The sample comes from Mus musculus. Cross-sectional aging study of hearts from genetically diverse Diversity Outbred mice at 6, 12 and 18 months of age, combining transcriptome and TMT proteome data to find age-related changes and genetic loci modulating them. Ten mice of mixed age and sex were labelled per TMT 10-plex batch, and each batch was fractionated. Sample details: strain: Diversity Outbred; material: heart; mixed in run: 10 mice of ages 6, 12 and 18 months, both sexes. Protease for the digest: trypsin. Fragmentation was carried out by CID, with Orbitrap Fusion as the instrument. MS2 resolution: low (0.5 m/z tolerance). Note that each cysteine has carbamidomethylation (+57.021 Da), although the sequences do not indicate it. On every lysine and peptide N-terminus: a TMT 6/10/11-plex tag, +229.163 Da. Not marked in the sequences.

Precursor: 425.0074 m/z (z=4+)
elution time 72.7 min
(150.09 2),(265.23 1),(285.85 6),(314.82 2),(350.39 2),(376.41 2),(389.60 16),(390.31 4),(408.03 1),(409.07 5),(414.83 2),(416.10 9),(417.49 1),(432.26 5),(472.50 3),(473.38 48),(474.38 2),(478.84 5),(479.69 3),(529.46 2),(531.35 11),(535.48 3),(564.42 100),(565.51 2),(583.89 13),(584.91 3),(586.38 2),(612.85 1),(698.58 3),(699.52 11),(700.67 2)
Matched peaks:
473.38 y2 +PK
285.85 y3++ +P
529.46 b3 +ALD
564.42 b9++
474.38 y2 13C
Hits:
#1 ALDPLHPPGPPK, probability 99%
Mods: only the fixed ones
Theoretical neutral mass: 1696.0078 Da
Share of listed intensity explained: 58%
Bond coverage: 3 of 11
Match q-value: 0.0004
Protein match: Titin (Ttn, A2ASS6)
Position in protein: 19192-19203